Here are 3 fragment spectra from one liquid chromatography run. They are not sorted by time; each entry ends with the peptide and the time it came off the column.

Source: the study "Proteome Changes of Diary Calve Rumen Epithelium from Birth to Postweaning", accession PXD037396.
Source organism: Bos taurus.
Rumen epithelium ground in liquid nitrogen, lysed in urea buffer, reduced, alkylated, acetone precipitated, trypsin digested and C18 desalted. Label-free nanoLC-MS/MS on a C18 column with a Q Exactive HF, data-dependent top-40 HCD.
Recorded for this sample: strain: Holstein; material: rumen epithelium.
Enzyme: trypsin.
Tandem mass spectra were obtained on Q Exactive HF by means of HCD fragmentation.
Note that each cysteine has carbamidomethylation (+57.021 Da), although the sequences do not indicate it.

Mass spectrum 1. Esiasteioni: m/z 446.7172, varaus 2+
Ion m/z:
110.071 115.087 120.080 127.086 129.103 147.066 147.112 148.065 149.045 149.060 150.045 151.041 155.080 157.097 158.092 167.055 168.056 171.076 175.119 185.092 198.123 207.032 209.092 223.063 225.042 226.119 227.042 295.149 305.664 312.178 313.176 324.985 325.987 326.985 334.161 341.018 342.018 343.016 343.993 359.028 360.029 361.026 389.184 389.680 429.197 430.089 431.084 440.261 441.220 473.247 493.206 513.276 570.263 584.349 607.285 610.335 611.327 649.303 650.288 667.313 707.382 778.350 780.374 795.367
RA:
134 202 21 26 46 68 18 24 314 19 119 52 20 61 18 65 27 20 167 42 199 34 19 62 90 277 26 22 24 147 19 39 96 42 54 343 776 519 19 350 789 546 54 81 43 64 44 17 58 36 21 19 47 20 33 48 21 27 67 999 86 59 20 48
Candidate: PQPEEHR
ID confidence: firm, 99%
Peak identities: y5 at 667.31, b2 at 226.12, a2 at 198.12, y1 at 175.12, y2 at 312.18, imm H at 110.07, y6-NH3²⁺ at 389.68, y5-NH3 at 650.29, y6-NH3 at 778.35, y3 at 441.22, y5²⁺ at 334.16, y6-H2O²⁺ at 389.18, y6 at 795.37, y4 at 570.26, y5-H2O at 649.30, y2-NH3 at 295.15, internal PEEH at 493.21, b2-NH3 at 209.09, y1-NH3 at 158.09
Recorded at 8.3 min

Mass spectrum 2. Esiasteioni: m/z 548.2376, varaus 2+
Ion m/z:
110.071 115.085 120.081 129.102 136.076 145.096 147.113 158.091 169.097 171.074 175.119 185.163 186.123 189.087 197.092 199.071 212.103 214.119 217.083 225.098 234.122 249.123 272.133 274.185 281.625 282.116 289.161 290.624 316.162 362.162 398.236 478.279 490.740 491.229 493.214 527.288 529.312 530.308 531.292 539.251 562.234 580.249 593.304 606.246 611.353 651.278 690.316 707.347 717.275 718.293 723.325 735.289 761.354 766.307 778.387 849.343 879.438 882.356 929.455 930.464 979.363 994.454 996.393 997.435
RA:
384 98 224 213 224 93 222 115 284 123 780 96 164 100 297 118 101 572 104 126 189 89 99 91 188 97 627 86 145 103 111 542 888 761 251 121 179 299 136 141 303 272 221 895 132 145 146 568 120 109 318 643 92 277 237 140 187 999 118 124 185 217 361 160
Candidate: VNFEDSDNR
ID confidence: firm, 99%
Peak identities: y7 at 882.36, y5 at 606.25, y1 at 175.12, y6 at 735.29, y2 at 289.16, b2 at 214.12, y8 at 996.39, b2-NH3 at 197.09, imm F at 120.08, a2 at 186.12, y6-H2O at 717.28, y1-NH3 at 158.09, y2-NH3 at 272.13
Recorded at 14.2 min

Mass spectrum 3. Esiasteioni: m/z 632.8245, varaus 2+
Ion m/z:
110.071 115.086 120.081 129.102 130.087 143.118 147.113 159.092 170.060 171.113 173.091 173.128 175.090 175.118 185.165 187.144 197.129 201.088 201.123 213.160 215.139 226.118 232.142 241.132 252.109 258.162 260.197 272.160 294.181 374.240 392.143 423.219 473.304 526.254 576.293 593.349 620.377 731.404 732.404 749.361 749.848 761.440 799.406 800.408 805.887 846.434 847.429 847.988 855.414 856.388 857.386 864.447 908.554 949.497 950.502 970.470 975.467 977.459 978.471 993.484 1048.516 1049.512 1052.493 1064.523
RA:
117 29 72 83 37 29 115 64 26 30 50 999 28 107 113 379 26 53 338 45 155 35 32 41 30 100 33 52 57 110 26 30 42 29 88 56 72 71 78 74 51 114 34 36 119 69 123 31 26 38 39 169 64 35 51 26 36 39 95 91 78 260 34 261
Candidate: TVAEN(deam)EFVNLK
ID confidence: firm, 98%
Peak identities: a2 at 173.13, b2 at 201.12, y9 at 1064.52, y7 at 864.45, y1 at 147.11, y3 at 374.24, y8 at 993.48, y1-H2O at 129.10, imm F at 120.08, y5 at 620.38, y6-H2O at 731.40, y7-H2O at 846.43, internal AE at 201.09, b3 at 272.16, internal AE-CO at 173.09, y4 at 473.30, y1-NH3 at 130.09, y2 at 260.20, internal VA at 171.11, internal VA-CO at 143.12, internal N(deam)EF at 392.14
Recorded at 31.5 min